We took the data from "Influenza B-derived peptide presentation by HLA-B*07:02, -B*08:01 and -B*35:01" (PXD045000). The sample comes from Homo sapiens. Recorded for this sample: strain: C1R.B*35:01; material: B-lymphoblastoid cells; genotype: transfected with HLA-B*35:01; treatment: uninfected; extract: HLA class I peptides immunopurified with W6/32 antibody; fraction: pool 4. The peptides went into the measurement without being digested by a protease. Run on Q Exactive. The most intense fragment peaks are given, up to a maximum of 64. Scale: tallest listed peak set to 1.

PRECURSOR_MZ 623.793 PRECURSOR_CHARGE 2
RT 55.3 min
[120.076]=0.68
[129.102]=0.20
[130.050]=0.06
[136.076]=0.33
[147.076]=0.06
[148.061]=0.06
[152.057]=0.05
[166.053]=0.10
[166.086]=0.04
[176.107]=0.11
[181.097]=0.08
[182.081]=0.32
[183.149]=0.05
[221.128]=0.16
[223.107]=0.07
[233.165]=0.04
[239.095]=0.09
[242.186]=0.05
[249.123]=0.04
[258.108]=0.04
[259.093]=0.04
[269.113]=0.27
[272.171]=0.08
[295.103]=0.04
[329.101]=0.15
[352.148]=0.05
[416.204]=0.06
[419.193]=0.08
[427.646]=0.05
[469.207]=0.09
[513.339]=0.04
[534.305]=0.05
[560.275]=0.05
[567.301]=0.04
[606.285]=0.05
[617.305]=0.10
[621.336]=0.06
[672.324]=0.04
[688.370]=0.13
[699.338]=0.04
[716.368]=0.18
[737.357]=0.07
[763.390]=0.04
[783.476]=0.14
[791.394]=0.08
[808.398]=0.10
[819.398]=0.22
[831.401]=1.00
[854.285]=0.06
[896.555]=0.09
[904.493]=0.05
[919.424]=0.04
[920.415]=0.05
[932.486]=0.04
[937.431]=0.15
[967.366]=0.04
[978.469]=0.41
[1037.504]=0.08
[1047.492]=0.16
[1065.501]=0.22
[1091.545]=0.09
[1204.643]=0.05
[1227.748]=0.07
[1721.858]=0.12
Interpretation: SPREFVDFSY - very high, 99%
Modified residues: none | Molecular formula: C58H79N13O18 | Theoretical neutral mass: 1245.5666 Da | Intensity explained: 41% | Backbone bonds with an ion: 5 of 9 | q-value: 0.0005 | Protein's organism: Homo sapiens
Fragment assignments:
[120.076]=0.68 "unassigned"
[129.102]=0.20 "unassigned"
[130.050]=0.06 "unassigned"
[136.076]=0.33 "imm(Y)"
[147.076]=0.06 "unassigned"
[148.061]=0.06 "unassigned"
[152.057]=0.05 "unassigned"
[166.053]=0.10 "unassigned"
[166.086]=0.04 "unassigned"
[176.107]=0.11 "unassigned"
[181.097]=0.08 "unassigned"
[182.081]=0.32 "y1"
[183.149]=0.05 "unassigned"
[221.128]=0.16 "unassigned"
[223.107]=0.07 "unassigned"
[233.165]=0.04 "unassigned"
[239.095]=0.09 "unassigned"
[242.186]=0.05 "unassigned"
[249.123]=0.04 "unassigned"
[258.108]=0.04 "unassigned"
[259.093]=0.04 "unassigned"
[269.113]=0.27 "y2"
[272.171]=0.08 "unassigned"
[295.103]=0.04 "unassigned"
[329.101]=0.15 "unassigned"
[352.148]=0.05 "unassigned"
[416.204]=0.06 "b7^2"
[419.193]=0.08 "unassigned"
[427.646]=0.05 "unassigned"
[469.207]=0.09 "unassigned"
[513.339]=0.04 "unassigned"
[534.305]=0.05 "unassigned"
[560.275]=0.05 "unassigned"
[567.301]=0.04 "unassigned"
[606.285]=0.05 "unassigned"
[617.305]=0.10 "b5"
[621.336]=0.06 "unassigned"
[672.324]=0.04 "unassigned"
[688.370]=0.13 "unassigned"
[699.338]=0.04 "unassigned"
[716.368]=0.18 "b6"
[737.357]=0.07 "unassigned"
[763.390]=0.04 "unassigned"
[783.476]=0.14 "unassigned"
[791.394]=0.08 "unassigned"
[808.398]=0.10 "unassigned"
[819.398]=0.22 "unassigned"
[831.401]=1.00 "b7"
[854.285]=0.06 "unassigned"
[896.555]=0.09 "unassigned"
[904.493]=0.05 "unassigned"
[919.424]=0.04 "unassigned"
[920.415]=0.05 "unassigned"
[932.486]=0.04 "unassigned"
[937.431]=0.15 "unassigned"
[967.366]=0.04 "unassigned"
[978.469]=0.41 "b8"
[1037.504]=0.08 "a9"
[1047.492]=0.16 "b9-18"
[1065.501]=0.22 "b9"
[1091.545]=0.09 "unassigned"
[1204.643]=0.05 "unassigned"
[1227.748]=0.07 "unassigned"
[1721.858]=0.12 "unassigned"